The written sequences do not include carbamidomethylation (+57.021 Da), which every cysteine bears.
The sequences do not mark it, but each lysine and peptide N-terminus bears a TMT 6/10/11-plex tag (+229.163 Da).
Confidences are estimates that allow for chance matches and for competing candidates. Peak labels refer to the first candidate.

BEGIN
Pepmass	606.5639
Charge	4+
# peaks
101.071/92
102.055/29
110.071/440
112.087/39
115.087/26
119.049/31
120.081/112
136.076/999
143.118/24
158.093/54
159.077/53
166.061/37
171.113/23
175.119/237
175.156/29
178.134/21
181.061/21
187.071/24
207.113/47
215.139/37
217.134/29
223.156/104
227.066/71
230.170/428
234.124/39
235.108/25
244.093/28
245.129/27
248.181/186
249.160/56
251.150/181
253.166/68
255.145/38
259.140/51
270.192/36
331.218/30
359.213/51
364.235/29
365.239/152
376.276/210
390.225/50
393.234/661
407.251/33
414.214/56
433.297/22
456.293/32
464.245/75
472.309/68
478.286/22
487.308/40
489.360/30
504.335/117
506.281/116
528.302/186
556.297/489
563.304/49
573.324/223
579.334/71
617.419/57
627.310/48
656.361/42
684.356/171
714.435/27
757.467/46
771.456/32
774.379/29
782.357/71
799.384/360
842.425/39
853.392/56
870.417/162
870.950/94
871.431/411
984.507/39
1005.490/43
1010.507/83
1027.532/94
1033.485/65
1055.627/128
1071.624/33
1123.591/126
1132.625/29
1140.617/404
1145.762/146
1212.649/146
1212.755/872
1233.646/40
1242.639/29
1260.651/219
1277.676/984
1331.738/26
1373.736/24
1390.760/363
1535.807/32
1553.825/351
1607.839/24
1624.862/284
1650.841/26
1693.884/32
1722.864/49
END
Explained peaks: immonium Q at 101.071; immonium H at 110.071; immonium R-NH3 at 112.087; immonium F at 120.081; immonium Y at 136.076; y1-NH3 at 158.093; int N[Deamidated]A-CO at 159.077; y1 at 175.119; int N[Deamidated]A at 187.071; int AY-CO at 207.113; int PF-CO at 217.134; int LH-CO at 223.156; cleaved tag at 230.170; int AY at 235.108; int QN[Deamidated] at 244.093; int PF at 245.129; int LH at 251.150; y2-NH3 at 259.140; int LR at 270.192; int LHL at 364.235; a1 at 365.239; b1 at 393.234; int HLR at 407.251; int YLH at 414.214; y4 at 464.245; a2 at 528.302; b2 at 556.297; y5 at 627.310; a3 at 656.361; b3 at 684.356; y6 at 774.379; b4-NH3 at 782.357; b4 at 799.384; a5 at 842.425; b5-NH3 at 853.392; b5 at 870.417; y7 at 871.431; a6 at 1005.490; y8-NH3 at 1010.507; y8 at 1027.532; b6 at 1033.485; y9-NH3 at 1123.591; y9 at 1140.617; y10-NH3 at 1260.651; y10 at 1277.676; y11-NH3 at 1373.736; y11 at 1390.760; y12 at 1553.825; y13-NH3 at 1607.839; y13 at 1624.862; y14-NH3 at 1722.864
Best match: YYQN[Deamidated]AYLHLRPFYSTTR
Confidence: confident, 99%
Not ruled out: none close
PTMs: deamidation on N4
Calculated monoisotopic mass: 2422.2273 Da
Precursor mass error: -0.3 ppm
Matched intensity: 71%
Bond coverage: 14 of 16
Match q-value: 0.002
Protein match: Alpha-2-macroglobulin-like protein 1 (A2ML1, A8K2U0)
Position in protein: 434-450
Species: Homo sapiens
Neutral mass: 2422.226 Da
Order taken from the database: S14-T16

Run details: The analysed material came from Homo sapiens. Sample details: material: esophageal biopsy; multiplexed: Barrett's esophagus, paired adjacent normal and non-Barrett's control biopsies. The digestion used trypsin. Instrument: Q Exactive HF-X. Charge deconvolution was applied to those fragments whose charge was readable.